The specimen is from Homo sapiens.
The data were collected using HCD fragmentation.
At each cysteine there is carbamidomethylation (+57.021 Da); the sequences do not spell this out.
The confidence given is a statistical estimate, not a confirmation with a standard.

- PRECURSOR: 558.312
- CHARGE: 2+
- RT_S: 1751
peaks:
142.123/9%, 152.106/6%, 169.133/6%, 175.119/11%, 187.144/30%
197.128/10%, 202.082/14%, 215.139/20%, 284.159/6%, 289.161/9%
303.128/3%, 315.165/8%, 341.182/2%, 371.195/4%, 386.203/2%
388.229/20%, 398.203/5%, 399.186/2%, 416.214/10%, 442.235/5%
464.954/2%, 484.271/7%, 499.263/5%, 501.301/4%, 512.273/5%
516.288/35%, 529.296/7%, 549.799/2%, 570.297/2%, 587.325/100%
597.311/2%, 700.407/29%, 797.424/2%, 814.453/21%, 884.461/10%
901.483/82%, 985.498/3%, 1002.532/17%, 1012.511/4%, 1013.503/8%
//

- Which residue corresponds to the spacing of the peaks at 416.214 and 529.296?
  The spacing comes out at 113.082. That corresponds to leucine or isoleucine (L/I), residue mass 113.084.

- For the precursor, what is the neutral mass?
  1114.609 Da, from (m/z − 1.00728) × 2.

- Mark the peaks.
  175.119 y(1)+ +R, 289.161 y(2)+ +N, 388.229 y(3)+ +V, 516.288 y(4)+ +Q, 587.325 y(5)+ +A, 700.407 y(6)+ +L, 814.453 y(7)+ +N, 901.483 y(8)+ +S, 1002.532 y(9)+ +T, 215.139 b(2)+ +LT, 416.214 b(4)+ +SN, 529.296 b(5)+ +L, 499.263 y(4)-NH3+, 570.297 y(5)-NH3+, 797.424 y(7)-NH3+, 884.461 y(8)-NH3+, 985.498 y(9)-NH3+, 197.128 b(2)-H2O+, 284.159 b(3)-H2O+, 398.203 b(4)-H2O+, 399.186 b(4)-NH3+, 512.273 b(5)-NH3+, 187.144 a(2)+, 501.301 a(5)+, 549.799 p-NH3++, 202.082 int SN, 303.128 int TSN, 315.165 int SNL, 386.203 int SNLA

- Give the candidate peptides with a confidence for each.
  LTSNLAQVNR (near certain, 99%)

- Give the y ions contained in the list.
  y1, y2, y3, y4, y5, y6, y7, y8 and y9.

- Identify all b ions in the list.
  b2, b4 and b5.

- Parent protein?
  Zinc finger and BTB domain-containing protein 2 (ZBTB2, Q8N680), residues 180 to 189.

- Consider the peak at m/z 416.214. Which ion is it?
  m/z 416.214 is labelled b(4)+, which refers to the first 4 residues (LTSN), charge 1+.